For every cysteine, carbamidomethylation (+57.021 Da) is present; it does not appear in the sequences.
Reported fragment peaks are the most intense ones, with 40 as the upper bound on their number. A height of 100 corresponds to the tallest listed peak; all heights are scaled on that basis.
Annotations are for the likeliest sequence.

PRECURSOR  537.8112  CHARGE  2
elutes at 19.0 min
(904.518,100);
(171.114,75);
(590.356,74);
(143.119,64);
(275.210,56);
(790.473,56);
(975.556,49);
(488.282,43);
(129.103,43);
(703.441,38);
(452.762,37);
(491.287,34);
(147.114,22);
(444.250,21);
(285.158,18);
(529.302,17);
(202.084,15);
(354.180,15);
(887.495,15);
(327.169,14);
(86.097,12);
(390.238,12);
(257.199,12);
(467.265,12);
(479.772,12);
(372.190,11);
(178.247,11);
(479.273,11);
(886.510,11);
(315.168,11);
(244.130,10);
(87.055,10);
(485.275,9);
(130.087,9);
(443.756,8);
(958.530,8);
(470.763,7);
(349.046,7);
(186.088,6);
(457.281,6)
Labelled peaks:
86.097 → immonium L/I
87.055 → immonium N
129.103 → y1-H2O
130.087 → y1-NH3
143.119 → a2
147.114 → y1
171.114 → b2
186.088 → int. AN
202.084 → int. NS
244.130 → int. N[Deamidated]K
257.199 → y2-H2O
275.210 → y2
285.158 → b3
315.168 → int. NSI
354.180 → b4-H2O
372.190 → b4
390.238 → y3
443.756 → y8-H2O++
444.250 → y8-NH3++
452.762 → y8++
457.281 → a5
467.265 → b5-H2O
479.273 → y9-H2O++
479.772 → y9-NH3++
485.275 → b5
488.282 → y9++
491.287 → y4
529.302 → precursor-NH3++
590.356 → y5
703.441 → y6
790.473 → y7
886.510 → y8-H2O
887.495 → y8-NH3
904.518 → y8
958.530 → y9-NH3
975.556 → y9
Suggested sequence: VANSIVTN[Deamidated]KK
ID confidence: confident, 99%
Also possible: none
Molecular formula: C46H83N13O16
Theoretical neutral mass: 1073.6081 Da
Mass error: -0.2 ppm
Bonds covered: 9 of 9
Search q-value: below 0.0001
Order not shown by the fragments: none

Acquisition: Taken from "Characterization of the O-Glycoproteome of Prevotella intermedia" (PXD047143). Sample from Prevotella intermedia ATCC 25611 = DSM 20706. Recorded for this sample: strain: ATCC 25611. Proteins were cut into peptides with trypsin. Acquisition instrument: Orbitrap Fusion Lumos.